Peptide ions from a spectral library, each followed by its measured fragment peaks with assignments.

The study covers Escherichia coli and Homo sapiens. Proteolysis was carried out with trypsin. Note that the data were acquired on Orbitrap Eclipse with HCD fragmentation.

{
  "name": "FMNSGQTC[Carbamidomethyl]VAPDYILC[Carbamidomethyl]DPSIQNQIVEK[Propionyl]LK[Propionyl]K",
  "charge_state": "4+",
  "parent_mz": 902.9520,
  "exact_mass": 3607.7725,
  "peakList": [[1636.965, 26, "y(13)"], [1479.786, 13], [1471.597, 27, "b(13)"], [1400.770, 18], [1368.528, 13], [1366.699, 15], [1365.707, 15], [1339.793, 45, "y(10)"], [1322.767, 18, "y(10)-NH3"], [1308.541, 14, "b(12)"], [1295.666, 20], [1294.661, 17], [1218.666, 15], [1211.734, 40, "y(9)"], [1197.114, 13], [1181.622, 13], [1180.619, 12], [1148.065, 12], [1141.101, 23], [1140.585, 31], [1097.691, 16, "y(8)"], [1096.454, 47, "b(10)"], [1081.439, 15], [1079.430, 32, "b(10)-NH3"], [1078.445, 14, "b(10)-H2O"], [1076.535, 12], [1055.560, 13], [1045.495, 14], [1033.550, 20], [1025.418, 15, "b(9)"], [1013.558, 12], [1008.391, 16, "b(9)-NH3"], [1002.493, 14], [989.573, 19], [976.476, 14], [969.633, 54, "y(7)"], [967.417, 17], [966.417, 14], [940.958, 11], [926.350, 13, "b(8)"], [921.468, 24], [920.469, 21], [919.468, 12], [877.375, 31], [871.383, 17], [856.549, 100, "y(6)"], [854.857, 19], [854.353, 14], [853.481, 12], [836.358, 14], [821.395, 16], [818.985, 50, "y(13)^2"], [787.329, 11], [777.404, 14], [757.481, 59, "y(5)"], [668.335, 13, "internal-PSIQNQ"], [665.272, 12, "b(6)"], [628.439, 29, "y(4)"], [555.223, 14], [489.234, 23, "internal-PDYI"], [461.238, 21], [444.318, 24, "y(3)"], [426.234, 12, "internal-PSIQ"], [409.169, 16], [389.148, 22, "internal-LC[Carbamidomethyl]D"], [376.150, 53, "internal-PDY"], [356.192, 12, "internal-IQN"], [348.155, 28], [331.234, 43, "y(2)"], [316.169, 14], [306.159, 26], [298.212, 15], [298.176, 11, "internal-PSI"], [298.139, 11], [284.124, 13, "internal-APD"], [280.165, 12, "internal-PSI-H2O"], [276.065, 21], [272.160, 12], [251.120, 18, "a(2)"], [243.108, 13], [242.149, 22], [227.175, 31], [213.087, 43], [211.144, 20], [203.084, 11], [199.180, 23], [185.128, 11], [185.092, 11], [183.149, 17], [181.549, 61], [175.118, 19], [159.091, 11], [157.133, 15], [147.112, 23, "y(1)"], [140.107, 66], [136.075, 51, "imm(Y)"], [133.043, 11, "imm(C(cam))"], [130.086, 13, "y(1)-NH3"], [129.102, 23, "y(1)-H2O"], [120.080, 24, "imm(F)"]]
}
Est. probability: 0.90